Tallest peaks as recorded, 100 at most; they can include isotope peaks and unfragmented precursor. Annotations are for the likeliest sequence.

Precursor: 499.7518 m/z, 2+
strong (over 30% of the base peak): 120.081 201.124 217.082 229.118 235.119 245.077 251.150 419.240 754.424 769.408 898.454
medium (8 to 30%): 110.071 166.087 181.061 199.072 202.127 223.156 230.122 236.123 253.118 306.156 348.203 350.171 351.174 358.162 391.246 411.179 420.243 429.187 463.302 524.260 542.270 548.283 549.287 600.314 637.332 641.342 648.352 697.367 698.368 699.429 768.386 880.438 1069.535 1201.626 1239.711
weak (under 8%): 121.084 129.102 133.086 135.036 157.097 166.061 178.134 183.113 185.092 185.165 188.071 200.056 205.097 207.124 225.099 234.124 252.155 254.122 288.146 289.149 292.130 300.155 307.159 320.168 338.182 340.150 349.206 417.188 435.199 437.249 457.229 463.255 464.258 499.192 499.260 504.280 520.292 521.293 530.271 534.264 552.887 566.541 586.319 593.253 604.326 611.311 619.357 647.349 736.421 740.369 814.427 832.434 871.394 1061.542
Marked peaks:
immonium H: 110.071
y1: 205.097
a2: 217.082
b2: 245.077
y2: 292.130
internal LHS: 338.182
b3-H2O: 340.150
b3: 358.162
y3-H2O: 411.179
y3: 429.187
internal VLHS: 437.249
b4: 457.229
internal LVLH: 463.302
y4-H2O: 524.260
y4: 542.270
y5: 641.342
y6-H2O: 736.421
y6: 754.424
Top hit: DELVLHSW
Confidence in the match: confident, 99%
Molecular formula: C46H67N11O14 | Matched intensity: 22% | Backbone bonds with an ion: 6 of 7 | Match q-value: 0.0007 | Source protein: Lysophospholipase-like protein 1 (LYPLAL1, Q5VWZ2) | Location: 179-186 | Stretches of unproven order: D1-E2

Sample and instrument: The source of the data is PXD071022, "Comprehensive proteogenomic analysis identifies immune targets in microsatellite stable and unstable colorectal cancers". The biological material was derived from Homo sapiens. Experimental condition: material: primary tumor tissue (large intestine); clinical group: colorectal adenocarcinoma; extract: HLA class I peptides (W6/32 immunoprecipitation). Enzyme: none (no digestion step). Spectra from Orbitrap Ascend.